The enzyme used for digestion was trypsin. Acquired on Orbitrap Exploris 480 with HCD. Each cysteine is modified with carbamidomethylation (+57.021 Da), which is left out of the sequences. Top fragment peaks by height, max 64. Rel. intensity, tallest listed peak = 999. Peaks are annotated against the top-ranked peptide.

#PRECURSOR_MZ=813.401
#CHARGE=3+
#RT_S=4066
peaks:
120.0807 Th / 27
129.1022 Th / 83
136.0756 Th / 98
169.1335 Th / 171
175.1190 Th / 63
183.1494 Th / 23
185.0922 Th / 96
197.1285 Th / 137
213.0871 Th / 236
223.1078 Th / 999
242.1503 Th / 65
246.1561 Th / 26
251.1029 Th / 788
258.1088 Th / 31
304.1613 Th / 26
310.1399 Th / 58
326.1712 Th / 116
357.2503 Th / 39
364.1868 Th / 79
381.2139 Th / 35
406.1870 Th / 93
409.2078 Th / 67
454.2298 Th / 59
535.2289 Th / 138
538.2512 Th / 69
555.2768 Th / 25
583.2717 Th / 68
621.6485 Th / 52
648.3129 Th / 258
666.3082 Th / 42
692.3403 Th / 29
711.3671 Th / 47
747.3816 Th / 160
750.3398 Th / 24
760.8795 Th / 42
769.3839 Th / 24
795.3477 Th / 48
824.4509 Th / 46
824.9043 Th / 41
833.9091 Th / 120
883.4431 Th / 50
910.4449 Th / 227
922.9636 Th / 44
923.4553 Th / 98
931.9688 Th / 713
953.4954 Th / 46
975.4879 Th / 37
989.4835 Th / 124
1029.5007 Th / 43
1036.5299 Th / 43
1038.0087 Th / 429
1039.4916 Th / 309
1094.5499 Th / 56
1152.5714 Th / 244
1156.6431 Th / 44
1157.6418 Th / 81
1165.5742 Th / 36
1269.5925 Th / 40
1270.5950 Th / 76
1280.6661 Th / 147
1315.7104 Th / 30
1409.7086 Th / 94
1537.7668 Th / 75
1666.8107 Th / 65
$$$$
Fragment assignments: y1 +R 175.1190 | y2 +A 246.1561 | y3 +C 406.1870 | y4 +E 535.2289 | y5 +L 648.3129 | y6 +V 747.3816 | y7 +Y 910.4449 | y8 +E 1039.4916 | y9 +L 1152.5714 | y10 +K 1280.6661 | y11 +E 1409.7086 | y12 +Q 1537.7668 | y12(2+) 769.3839 | y13 +E 1666.8107 | y13(2+) 833.9091 | y14(2+) +V 883.4431 | y15(2+) +P 931.9688 | y16(2+) +D 989.4835 | y17(2+) +P 1038.0087 | y17(3+) 692.3403 | y18(2+) +L 1094.5499 | b2 +SY 251.1029 | b3 +L 364.1868 | y12-NH3(2+) 760.8795 | y13-H2O(2+) 824.9043 | y15-H2O(2+) 922.9636 | y15-NH3(2+) 923.4553 | b11-NH3 1269.5925 | a2 223.1078 | int PV-CO 169.1335 | int PD-CO 185.0922 | int PV 197.1285 | int PD 213.0871 | int EQ 258.1088 | int PDP 310.1399 | int LPD 326.1712 | int PDPV 409.2078 | int PVEQ 454.2298 | int PDPVE 538.2512 | int PVEQE 583.2717 | int PDPVEQ 666.3082 | int PVEQEK 711.3671 | imm Y 136.0756
Best hit: SYLPDPVEQEKLEYVLECAR
Match confidence: confident
Not ruled out: none close
PTMs: only the fixed ones; Formula: C108H168N26O36S; Theoretical neutral mass: 2437.1835 Da; Intensity explained: 88%; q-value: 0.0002; Neutral mass: 2437.181 Da; Order taken from the database: S1-Y2